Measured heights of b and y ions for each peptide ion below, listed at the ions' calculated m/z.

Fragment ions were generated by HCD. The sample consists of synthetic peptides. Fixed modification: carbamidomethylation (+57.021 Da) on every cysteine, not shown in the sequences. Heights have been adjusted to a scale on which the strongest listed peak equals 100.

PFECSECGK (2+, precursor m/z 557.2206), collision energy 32
[147.113, 45] [y1]
[204.134, 46] [y2]
[245.128, 64] [b2]
[364.165, 71] [y3]
[374.171, 26] [b3]
[493.208, 24] [y4]
[534.202, 10] [b4]
[580.240, 31] [y5]
[740.270, 63] [y6]
[869.313, 100] [y7]
[1016.381, 92] [y8]

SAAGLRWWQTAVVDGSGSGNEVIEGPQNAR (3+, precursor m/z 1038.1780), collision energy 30
[159.076, 6] [b2]
[175.119, 24] [y1]
[246.156, 15] [y2]
[360.199, 9] [y3]
[556.320, 11] [b6]
[579.296, 16] [b10^2]
[585.310, 24] [y5]
[642.321, 100] [y12^2]
[642.332, 100] [y6]
[771.374, 65] [y7]
[884.458, 71] [y8]
[928.479, 21] [b8]
[983.527, 29] [y9]
[1056.537, 19] [b9]
[1112.569, 13] [y10]
[1157.585, 14] [b10]
[1226.612, 7] [y11]
[1228.622, 32] [b11]
[1283.634, 20] [y12]
[1327.691, 29] [b12]
[1357.157, 8] [y25^2]
[1370.666, 11] [y13]
[1426.759, 20] [b13]
[1427.687, 27] [y14]
[1541.786, 17] [b14]
[1571.741, 11] [y16]
[1686.768, 16] [y17]

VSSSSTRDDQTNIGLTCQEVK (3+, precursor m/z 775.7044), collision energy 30
[147.113, 9] [y1]
[187.108, 21] [b2]
[246.181, 8] [y2]
[375.224, 6] [y3]
[382.684, 3] [y6^2]
[503.282, 6] [y4]
[532.236, 3] [b10^2]
[582.760, 6] [b11^2]
[639.781, 6] [b12^2]
[663.313, 16] [y5]
[696.323, 8] [b13^2]
[724.834, 3] [b14^2]
[764.361, 41] [y6]
[877.445, 18] [y7]
[934.466, 100] [y8]
[939.455, 4] [y16^2]
[982.971, 5] [y17^2]
[1026.487, 6] [y18^2]
[1047.550, 13] [y9]
[1063.465, 12] [b10]
[1070.003, 25] [y19^2]
[1113.519, 14] [y20^2]
[1161.593, 8] [y10]
[1164.513, 7] [b11]
[1278.556, 20] [b12]
[1391.640, 3] [b13]

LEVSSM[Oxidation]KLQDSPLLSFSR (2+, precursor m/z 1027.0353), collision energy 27
[175.119, 8] [y1]
[243.134, 18] [b2]
[262.151, 9] [y2]
[342.202, 6] [b3]
[409.219, 15] [y3]
[429.234, 4] [b4]
[496.251, 35] [y4]
[516.266, 3] [b5]
[609.336, 12] [y5]
[663.302, 4] [b6]
[695.888, 7] [y12^2]
[722.420, 3] [y6]
[769.406, 10] [y13^2]
[791.397, 11] [b7]
[812.922, 13] [y14^2]
[819.472, 33] [y7]
[856.438, 35] [y15^2]
[904.481, 25] [b8]
[905.972, 57] [y16^2]
[906.504, 100] [y8]
[970.493, 12] [y17^2]
[1021.531, 37] [y9]
[1032.539, 13] [b9]
[1147.566, 54] [b10]
[1149.590, 56] [y10]
[1234.598, 7] [b11]
[1262.674, 57] [y11]
[1390.769, 23] [y12]
[1444.735, 3] [b13]
[1537.804, 7] [y13]
[1557.819, 11] [b14]
[1624.836, 5] [y14]
[1644.851, 3] [b15]
[1711.868, 4] [y15]